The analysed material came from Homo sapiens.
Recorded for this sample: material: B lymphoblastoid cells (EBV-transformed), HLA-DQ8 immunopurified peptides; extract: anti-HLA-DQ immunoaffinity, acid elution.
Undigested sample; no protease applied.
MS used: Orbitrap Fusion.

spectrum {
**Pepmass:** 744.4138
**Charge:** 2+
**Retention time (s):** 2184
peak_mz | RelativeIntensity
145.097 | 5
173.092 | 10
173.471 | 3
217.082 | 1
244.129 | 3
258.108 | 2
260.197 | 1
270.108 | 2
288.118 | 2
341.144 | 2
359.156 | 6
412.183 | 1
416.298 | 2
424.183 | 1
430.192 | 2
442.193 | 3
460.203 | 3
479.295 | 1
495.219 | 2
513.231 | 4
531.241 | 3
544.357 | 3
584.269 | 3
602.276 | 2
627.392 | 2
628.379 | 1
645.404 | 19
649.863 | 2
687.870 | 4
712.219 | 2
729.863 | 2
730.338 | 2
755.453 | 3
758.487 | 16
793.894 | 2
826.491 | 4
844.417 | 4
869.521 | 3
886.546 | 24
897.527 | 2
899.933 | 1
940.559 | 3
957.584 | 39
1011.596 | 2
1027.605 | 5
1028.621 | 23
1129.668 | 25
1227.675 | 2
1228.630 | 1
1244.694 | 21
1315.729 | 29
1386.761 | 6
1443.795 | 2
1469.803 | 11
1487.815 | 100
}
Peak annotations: 260.197 y2 +KL; 416.298 y3 +R; 544.357 y4 +Q; 645.404 y5 +T; 758.487 y6 +I; 886.546 y7 +Q; 957.584 y8 +A; 479.295 y8^2+; 1028.621 y9 +A; 1129.668 y10 +T; 1244.694 y11 +D; 1315.729 y12 +A; 1386.761 y13 +A; 173.092 b2 +TA; 244.129 b3 +A; 359.156 b4 +D; 460.203 b5 +T; 531.241 b6 +A; 602.276 b7 +A; 730.338 b8 +Q; 1228.630 b12; 627.392 y5-H2O; 628.379 y5-NH3; 869.521 y7-NH3; 940.559 y8-NH3; 1011.596 y9-NH3; 1227.675 y11-NH3; 649.863 y12-NH3^2+; 341.144 b4-H2O; 442.193 b5-H2O; 513.231 b6-H2O; 584.269 b7-H2O; 145.097 a2; 1487.815 precursor; 217.082 internal DT; 258.108 internal AAD; 270.108 internal ADT-H2O; 288.118 internal ADT
Match: TAADTAAQITQRKL (0.99)
Chemical formula: C62H110N20O22
Theoretical neutral mass: 1486.8104 Da
Precursor mass error: +1.8 ppm
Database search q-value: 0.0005
Taxon: Homo sapiens
Precursor neutral mass: 1486.813 Da